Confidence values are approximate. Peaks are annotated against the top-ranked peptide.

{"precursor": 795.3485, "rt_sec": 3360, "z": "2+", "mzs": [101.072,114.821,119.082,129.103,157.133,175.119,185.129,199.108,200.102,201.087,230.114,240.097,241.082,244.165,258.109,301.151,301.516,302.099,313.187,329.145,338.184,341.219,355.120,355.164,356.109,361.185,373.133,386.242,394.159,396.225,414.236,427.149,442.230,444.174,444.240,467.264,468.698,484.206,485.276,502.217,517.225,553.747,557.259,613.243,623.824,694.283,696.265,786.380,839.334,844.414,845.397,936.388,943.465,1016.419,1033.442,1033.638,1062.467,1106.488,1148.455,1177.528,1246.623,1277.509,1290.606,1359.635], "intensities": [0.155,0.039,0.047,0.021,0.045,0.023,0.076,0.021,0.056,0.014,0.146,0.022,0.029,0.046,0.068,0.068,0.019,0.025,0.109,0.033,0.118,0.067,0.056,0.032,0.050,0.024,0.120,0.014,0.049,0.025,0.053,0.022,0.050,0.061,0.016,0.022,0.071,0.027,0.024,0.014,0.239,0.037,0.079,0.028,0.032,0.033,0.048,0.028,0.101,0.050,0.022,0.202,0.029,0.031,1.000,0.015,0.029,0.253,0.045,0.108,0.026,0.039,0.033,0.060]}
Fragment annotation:
101.072 → immonium Q
157.133 → a(2)
175.119 → y(1)
185.129 → b(2)
200.102 → internal AQ
230.114 → internal QE-CO
240.097 → internal QE-H2O
258.109 → internal QE
313.187 → b(3)
329.145 → internal AQE
338.184 → y(2)
373.133 → internal QED
414.236 → a(4)
442.230 → b(4)
444.174 → internal AQED
468.698 → y(7)(2+)
517.225 → y(8)(2+)
557.259 → b(5)
613.243 → y(4)
694.283 → y(11)-H2O(2+)
696.265 → internal PPPEC(+57.02)D
839.334 → y(6)
936.388 → y(7)
1016.419 → y(8)-NH3
1033.442 → y(8)
1277.509 → y(10)
Top candidate: LAQEDPPPEC(+57.02)DYR
Reliability: high, 99%
Modified residues: carbamidomethylation on C10; Calculated monoisotopic mass: 1588.6828 Da; Mass error: -0.2 ppm; Explained intensity: 66%; Bonds covered: 9 of 12; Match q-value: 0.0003; Residues whose order the peaks leave open: L1-A2, P8-E9, C10-D11

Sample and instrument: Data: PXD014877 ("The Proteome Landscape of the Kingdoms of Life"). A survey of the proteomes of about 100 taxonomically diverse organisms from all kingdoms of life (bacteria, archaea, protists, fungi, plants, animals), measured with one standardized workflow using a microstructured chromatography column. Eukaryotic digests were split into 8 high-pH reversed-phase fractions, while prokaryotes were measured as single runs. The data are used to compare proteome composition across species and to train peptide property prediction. Protein digestion was performed with trypsin. Instrument used: Q Exactive. Fragmentation used: HCD.